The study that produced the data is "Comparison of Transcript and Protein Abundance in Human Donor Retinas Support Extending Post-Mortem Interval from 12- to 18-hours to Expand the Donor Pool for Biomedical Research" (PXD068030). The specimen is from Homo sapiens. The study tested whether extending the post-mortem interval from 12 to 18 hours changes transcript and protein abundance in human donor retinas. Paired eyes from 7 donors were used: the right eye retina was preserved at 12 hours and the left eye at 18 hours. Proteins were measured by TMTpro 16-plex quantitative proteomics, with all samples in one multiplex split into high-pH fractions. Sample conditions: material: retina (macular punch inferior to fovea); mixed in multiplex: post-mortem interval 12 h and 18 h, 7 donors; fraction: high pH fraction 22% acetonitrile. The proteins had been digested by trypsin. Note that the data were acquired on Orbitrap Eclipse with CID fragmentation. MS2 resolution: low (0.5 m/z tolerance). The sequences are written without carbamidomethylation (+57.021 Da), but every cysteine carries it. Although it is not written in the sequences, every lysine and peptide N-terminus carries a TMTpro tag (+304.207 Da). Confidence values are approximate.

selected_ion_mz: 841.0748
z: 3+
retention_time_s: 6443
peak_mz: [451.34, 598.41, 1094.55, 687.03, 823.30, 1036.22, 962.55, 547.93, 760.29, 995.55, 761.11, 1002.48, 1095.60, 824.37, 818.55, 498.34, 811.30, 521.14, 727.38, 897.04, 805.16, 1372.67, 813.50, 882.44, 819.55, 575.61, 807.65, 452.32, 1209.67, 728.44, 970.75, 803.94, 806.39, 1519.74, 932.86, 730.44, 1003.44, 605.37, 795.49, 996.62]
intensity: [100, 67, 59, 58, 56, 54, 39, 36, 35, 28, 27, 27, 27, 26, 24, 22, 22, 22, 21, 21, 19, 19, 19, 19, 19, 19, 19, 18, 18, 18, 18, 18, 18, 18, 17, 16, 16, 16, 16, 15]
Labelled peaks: 451.34 y1 +K; 598.41 y2 +F; 727.38 y3 +E; 1002.48 y5 +CD; 811.30 b4; 882.44 b5 +A; 995.55 b6 +L; 498.34 b6²⁺; 1094.55 b7 +V; 547.93 b7²⁺; 1209.67 b8 +D; 605.37 b8²⁺; 1372.67 b9 +Y; 687.03 b9²⁺; 1519.74 b10 +F; 760.29 b10²⁺; 962.55 b13²⁺ +CDE; 1036.22 b14²⁺ +F; 452.32 y1 M+1; 996.62 b6 M+1; 1003.44 y5 M+1; 1095.60 b7 M+1
Call: N(deam)FDEALVDYFCDEFK
Chance of being right: 95%
Also possible: none
Matched intensity: 65% | Bonds covered: 10 of 14 | Species: Homo sapiens | Neutral mass: 2520.203 Da